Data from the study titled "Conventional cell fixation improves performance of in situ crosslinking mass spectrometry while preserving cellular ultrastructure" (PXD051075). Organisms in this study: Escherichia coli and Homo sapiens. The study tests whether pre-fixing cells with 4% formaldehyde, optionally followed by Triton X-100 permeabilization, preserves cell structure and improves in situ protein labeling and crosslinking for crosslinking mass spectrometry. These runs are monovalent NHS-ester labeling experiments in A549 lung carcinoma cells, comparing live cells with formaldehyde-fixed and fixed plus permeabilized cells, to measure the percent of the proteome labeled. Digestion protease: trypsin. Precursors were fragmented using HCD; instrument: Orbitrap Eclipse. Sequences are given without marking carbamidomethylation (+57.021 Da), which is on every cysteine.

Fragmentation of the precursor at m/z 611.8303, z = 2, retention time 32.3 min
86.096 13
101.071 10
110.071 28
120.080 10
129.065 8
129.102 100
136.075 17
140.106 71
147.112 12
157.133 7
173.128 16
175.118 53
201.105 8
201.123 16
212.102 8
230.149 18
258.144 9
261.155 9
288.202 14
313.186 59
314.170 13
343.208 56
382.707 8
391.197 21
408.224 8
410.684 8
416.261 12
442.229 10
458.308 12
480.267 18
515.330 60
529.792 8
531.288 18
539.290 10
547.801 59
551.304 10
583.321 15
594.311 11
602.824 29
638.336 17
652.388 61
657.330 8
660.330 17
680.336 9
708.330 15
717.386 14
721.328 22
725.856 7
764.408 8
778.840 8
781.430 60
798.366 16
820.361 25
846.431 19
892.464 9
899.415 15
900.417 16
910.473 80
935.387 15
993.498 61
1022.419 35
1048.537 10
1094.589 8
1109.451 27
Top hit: GAK(+56.03)EEHGGLIR
Chance of being right: 90%
Close rivals: none close
PTMs: propionylation on K3; Monoisotopic mass: 1221.6466 Da; Matched intensity: 45%; Backbone bonds with an ion: 9 of 10; From protein: Splicing factor U2AF 65 kDa subunit (U2AF2, P26368); Protein positions: 68-78; Organism: Homo sapiens
Assignments:
910.473,y8
652.388,y6
515.330,y5
781.430,y7
547.801,y9++
313.186,b3
175.118,y1
602.824,p-H2O++
110.071,immonium H
708.330,b6
583.321,y10++
288.202,y2
86.096,immonium L/I
314.170,internal-K(+56.03)E
458.308,y4
101.071,a2
442.229,b4
1048.537,b10
539.290,y9-NH3++
892.464,y8-H2O
680.336,a6
1094.589,y9
129.065,b2
764.408,y7-NH3
382.707,y7-NH3++